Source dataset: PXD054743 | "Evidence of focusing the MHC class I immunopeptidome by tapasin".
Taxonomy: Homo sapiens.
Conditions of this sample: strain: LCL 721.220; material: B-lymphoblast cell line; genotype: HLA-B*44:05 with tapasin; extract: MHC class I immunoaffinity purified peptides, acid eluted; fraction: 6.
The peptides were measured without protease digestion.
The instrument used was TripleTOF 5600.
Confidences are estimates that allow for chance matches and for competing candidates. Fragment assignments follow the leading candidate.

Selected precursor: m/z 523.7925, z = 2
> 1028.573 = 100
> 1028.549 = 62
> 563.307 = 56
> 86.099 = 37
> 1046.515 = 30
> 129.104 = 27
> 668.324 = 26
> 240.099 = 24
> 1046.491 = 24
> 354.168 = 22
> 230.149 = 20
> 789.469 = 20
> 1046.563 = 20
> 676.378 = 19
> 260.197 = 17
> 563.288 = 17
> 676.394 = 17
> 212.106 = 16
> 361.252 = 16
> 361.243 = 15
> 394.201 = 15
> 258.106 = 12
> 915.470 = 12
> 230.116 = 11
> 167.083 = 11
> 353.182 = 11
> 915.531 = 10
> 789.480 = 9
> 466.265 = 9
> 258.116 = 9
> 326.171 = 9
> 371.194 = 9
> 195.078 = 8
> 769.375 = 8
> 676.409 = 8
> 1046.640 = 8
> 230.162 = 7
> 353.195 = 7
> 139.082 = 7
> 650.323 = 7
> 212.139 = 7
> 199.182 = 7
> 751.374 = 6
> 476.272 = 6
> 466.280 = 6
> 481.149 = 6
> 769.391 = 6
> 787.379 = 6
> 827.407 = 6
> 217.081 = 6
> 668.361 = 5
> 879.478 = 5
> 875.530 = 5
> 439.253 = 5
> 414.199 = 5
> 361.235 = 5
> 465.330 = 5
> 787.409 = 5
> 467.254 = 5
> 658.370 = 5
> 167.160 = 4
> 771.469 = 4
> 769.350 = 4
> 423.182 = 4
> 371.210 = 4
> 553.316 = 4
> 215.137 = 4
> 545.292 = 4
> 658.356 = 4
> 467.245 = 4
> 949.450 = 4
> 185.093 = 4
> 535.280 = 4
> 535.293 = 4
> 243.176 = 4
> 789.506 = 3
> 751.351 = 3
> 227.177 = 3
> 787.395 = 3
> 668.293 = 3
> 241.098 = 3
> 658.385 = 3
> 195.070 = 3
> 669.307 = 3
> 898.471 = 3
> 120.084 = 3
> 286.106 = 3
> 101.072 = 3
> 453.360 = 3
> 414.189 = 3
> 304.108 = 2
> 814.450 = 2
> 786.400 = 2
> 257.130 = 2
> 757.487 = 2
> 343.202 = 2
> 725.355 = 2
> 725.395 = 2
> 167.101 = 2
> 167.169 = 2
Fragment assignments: y2 at 260.197; y3 at 361.243; y4 at 476.272; y5 at 563.307; y6 at 676.394; y7 at 789.469; b2 at 258.106; b3 at 371.194; b7 at 787.379; b8 at 915.470; y5-H2O at 545.292; y6-H2O at 658.370; y7-H2O at 771.469; b2-H2O at 240.099; b3-H2O at 353.182; b3-NH3 at 354.168; b4-H2O at 466.265; b4-NH3 at 467.254; b6-H2O at 668.324; b6-NH3 at 669.307; b7-H2O at 769.375; a1 at 101.072; a2 at 230.116; a3 at 343.202; L/I immonium at 86.099
Shortlist: {"QELLSDTKL": "99%"}
Modifications: none; Precursor mass error: +4.7 ppm; Explained intensity: 34%; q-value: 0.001; Taxon: Homo sapiens; Observed mass: 1045.570 Da